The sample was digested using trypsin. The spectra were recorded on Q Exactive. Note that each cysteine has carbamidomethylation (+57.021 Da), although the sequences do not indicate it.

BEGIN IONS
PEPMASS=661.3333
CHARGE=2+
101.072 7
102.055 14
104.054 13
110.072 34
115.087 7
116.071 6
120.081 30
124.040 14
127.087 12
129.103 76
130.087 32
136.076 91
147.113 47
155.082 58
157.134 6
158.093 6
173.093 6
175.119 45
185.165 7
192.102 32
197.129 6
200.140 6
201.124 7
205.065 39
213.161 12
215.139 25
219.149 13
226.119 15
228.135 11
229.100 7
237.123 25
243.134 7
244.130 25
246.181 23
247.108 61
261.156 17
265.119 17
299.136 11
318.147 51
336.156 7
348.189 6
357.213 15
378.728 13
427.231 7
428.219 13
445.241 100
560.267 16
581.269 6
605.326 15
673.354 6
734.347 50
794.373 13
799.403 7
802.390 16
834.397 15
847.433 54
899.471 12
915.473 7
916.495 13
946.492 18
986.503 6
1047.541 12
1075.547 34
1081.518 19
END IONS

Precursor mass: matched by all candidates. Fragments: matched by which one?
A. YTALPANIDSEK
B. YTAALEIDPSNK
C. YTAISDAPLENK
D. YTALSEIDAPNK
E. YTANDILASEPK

(B)
Matched fragment ions of the b and y series: 4 for A, 10 for B, 5 for C, 5 for D and 4 for E.

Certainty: 99%
Assignments:
  445.241 y4
  136.076 imm Y
  129.103 y1-H2O
  247.108 b2-H2O
  318.147 b3-H2O
  147.113 y1
  130.087 y1-NH3
  244.130 y2-NH3
  237.123 a2
  261.156 y2
  265.119 b2
  560.267 y5
  802.390 y7
  357.213 internal-TAAL
  102.055 imm E
  428.219 y4-NH3
  299.136 internal-PSN
  427.231 y4-H2O
  336.156 b3
  915.473 y8
  348.189 y3
  673.354 y6